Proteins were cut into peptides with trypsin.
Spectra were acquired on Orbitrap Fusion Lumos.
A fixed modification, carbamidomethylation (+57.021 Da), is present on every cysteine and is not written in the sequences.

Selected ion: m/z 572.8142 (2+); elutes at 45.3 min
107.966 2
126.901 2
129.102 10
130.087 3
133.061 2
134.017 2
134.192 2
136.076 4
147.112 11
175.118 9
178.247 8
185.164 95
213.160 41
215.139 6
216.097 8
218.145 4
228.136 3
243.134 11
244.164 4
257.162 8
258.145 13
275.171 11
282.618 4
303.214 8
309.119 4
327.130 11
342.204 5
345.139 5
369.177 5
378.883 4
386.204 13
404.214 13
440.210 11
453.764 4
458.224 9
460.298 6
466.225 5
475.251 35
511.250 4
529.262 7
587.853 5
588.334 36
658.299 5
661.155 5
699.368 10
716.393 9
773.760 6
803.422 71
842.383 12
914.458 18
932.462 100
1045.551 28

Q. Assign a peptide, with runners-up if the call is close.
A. VLESQLAEQK
Match confidence: almost certain, 99%

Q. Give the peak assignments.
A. 147.112 -> y1+ | 275.171 -> y2+ | 404.214 -> y3+ | 475.251 -> y4+ | 588.334 -> y5+ | 716.393 -> y6+ | 803.422 -> y7+ | 932.462 -> y8+ | 1045.551 -> y9+ | 213.160 -> b2+ | 342.204 -> b3+ | 129.102 -> y1-H2O+ | 130.087 -> y1-NH3+ | 257.162 -> y2-H2O+ | 258.145 -> y2-NH3+ | 386.204 -> y3-H2O+ | 458.224 -> y4-NH3+ | 699.368 -> y6-NH3+ | 914.458 -> y8-H2O+ | 185.164 -> a2+ | 215.139 -> internal-LE-CO | 216.097 -> internal-SQ | 243.134 -> internal-LE | 327.130 -> internal-ESQ-H2O | 345.139 -> internal-ESQ

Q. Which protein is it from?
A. Myosin tail domain-containing protein (g.35011, A0A1B6G7Z8, Cuerna arida), residues 126 to 135.

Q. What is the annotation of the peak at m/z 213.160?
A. The peak at m/z 213.160 is the ion b2+, which here means the first 2 residues (VL), charge 1+.